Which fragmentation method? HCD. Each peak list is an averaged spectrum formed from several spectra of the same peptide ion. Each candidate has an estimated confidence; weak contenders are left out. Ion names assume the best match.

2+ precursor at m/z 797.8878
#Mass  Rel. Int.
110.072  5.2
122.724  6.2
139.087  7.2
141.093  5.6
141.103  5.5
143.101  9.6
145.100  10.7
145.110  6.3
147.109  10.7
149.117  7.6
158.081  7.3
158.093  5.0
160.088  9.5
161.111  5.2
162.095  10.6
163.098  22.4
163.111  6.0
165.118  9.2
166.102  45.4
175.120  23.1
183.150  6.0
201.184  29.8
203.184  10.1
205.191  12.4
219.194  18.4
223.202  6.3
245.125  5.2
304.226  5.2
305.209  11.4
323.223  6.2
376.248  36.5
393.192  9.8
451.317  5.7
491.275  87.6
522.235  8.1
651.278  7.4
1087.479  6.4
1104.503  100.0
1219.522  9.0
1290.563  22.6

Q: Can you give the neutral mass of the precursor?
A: Neutral mass = 2 × (m/z − 1.00728) = 1593.761 Da.

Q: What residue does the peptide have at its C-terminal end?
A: Arginine, written R.

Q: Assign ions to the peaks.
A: 158.093 is y1-17; 175.120 is y1; 245.125 is y2-17; 305.209 is whole tag; 376.248 is b1; 393.192 is y3; 491.275 is b2; 522.235 is y4; 651.278 is y5; 1087.479 is y9-17; 1104.503 is y9; 1219.522 is y10

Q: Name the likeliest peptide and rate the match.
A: (+304.21)-ADPLNEEEMSR - 99%

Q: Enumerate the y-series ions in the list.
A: y1, y3, y4, y5, y9 and y10.